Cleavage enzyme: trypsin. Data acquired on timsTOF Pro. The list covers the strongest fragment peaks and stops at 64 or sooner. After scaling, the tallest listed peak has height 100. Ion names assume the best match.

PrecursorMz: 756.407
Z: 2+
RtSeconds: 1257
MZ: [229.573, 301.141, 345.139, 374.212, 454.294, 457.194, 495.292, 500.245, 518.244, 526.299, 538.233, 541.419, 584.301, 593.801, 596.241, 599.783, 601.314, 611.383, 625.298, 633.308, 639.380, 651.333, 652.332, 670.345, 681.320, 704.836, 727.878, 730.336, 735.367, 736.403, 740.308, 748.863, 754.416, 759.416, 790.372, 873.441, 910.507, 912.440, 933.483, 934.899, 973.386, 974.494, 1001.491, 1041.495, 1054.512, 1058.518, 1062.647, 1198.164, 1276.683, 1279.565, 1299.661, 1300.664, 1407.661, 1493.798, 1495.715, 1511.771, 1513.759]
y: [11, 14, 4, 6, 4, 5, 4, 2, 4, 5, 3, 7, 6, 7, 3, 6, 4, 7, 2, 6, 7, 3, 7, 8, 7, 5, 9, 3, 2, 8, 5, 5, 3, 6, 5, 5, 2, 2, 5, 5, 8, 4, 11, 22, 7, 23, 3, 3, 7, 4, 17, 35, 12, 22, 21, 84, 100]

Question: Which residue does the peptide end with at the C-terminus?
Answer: Arginine, symbol R.

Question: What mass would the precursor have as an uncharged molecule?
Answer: 1510.799 Da, which is the difference m/z − 1.00728 multiplied by 2.

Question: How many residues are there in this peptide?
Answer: It contains 14 residues.

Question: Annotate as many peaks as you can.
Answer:
ion	m/z
y10	1058.518
y10-NH3	1041.495
y12	1299.661
y9	1001.491
b7-H2O	736.403
b6	639.380
y11^2+	593.801
a6	611.383
y3	374.212
y8	873.441
b4	454.294
b7	754.416
b9	910.507

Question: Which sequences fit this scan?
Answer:
1) IVLQGQDGVVEQAR (99%)

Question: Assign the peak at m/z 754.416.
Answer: m/z: 754.416 | Ion: b7 | Description: the first 7 residues (IVLQGQD), charge 1+